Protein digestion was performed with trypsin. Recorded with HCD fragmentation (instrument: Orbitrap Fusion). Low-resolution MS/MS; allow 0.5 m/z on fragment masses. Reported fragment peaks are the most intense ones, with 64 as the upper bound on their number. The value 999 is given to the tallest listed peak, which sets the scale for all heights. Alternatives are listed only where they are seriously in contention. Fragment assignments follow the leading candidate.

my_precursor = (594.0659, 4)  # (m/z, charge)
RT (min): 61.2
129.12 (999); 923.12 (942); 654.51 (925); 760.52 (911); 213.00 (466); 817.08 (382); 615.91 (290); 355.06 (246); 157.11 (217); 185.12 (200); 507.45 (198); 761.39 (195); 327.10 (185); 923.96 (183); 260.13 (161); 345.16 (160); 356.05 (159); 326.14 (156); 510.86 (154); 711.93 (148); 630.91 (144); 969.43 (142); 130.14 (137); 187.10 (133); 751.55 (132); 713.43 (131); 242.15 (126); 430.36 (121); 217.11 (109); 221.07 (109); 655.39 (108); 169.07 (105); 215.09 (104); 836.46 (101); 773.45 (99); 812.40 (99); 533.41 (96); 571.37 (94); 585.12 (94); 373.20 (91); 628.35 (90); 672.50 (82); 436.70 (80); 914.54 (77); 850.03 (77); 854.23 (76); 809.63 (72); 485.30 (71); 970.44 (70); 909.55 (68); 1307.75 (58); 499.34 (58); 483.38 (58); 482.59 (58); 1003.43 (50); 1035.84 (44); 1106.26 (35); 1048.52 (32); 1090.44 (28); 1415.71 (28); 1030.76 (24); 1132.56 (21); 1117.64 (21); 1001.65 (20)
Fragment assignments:
m/z 129.12: a2 or y1-18
m/z 157.11: b2
m/z 187.10: y3(2+)
m/z 242.15: y2-18
m/z 260.13: y2
m/z 373.20: y3
m/z 430.36: y4
m/z 436.70: y12(3+)
m/z 507.45: y14(3+)
m/z 615.91: y17(3+)
m/z 628.35: y6-18
m/z 654.51: y12(2+)
m/z 711.93: y13(2+)
m/z 713.43: a8
m/z 751.55: y14-18(2+)
m/z 760.52: y14(2+)
m/z 817.08: y15(2+)
m/z 836.46: b9-18
m/z 854.23: b9
m/z 923.12: y17(2+)
m/z 1307.75: y12
Hits:
  GVGN[Deamidated]SIPDIPDPVARHTTDGLLK (prob. 0.40)
Measured neutral mass: 2372.234 Da